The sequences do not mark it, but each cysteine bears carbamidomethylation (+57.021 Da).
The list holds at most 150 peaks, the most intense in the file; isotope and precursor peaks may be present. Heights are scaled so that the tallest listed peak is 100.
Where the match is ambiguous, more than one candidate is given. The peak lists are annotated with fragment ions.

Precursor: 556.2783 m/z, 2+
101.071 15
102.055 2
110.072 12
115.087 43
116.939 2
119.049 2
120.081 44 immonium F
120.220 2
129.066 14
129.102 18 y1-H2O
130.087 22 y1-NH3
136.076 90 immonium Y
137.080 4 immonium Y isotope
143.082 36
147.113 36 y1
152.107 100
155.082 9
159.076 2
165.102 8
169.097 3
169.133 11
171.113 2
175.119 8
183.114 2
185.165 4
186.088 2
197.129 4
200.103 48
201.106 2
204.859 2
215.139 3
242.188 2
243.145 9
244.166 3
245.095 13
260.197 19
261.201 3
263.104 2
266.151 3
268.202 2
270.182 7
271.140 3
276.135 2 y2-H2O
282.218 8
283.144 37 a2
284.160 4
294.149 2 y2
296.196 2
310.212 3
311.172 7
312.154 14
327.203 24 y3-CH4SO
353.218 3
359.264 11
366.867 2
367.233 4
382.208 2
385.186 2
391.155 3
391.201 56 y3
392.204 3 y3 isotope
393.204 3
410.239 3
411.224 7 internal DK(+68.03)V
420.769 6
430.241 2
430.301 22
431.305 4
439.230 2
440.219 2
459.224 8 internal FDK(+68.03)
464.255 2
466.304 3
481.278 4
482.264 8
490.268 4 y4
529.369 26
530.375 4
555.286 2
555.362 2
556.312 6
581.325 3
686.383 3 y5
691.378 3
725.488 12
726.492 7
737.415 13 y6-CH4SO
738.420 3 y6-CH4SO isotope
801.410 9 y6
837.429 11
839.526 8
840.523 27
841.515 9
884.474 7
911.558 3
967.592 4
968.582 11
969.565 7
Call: YFDK(+68.03)VPM(+15.99)K [near certain]
Elemental formula: C53H78N10O14S | Mass error: +0.1 ppm | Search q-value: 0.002 | Source protein: 2,3,4,5-tetrahydropyridine-2,6-dicarboxylate N-succinyltransferase (dapD, Q8X8Y7) | Residues: 82-89 | Organism: Escherichia coli | Observed mass: 1110.542 Da

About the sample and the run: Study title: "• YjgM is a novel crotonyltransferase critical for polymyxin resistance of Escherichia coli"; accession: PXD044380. The sample is from Escherichia coli. Experimental condition: material: whole-cell protein; genotype: wild type; extract: crotonyl-lysine peptide enrichment. Digestion protease: trypsin. Acquisition: HCD on Q Exactive.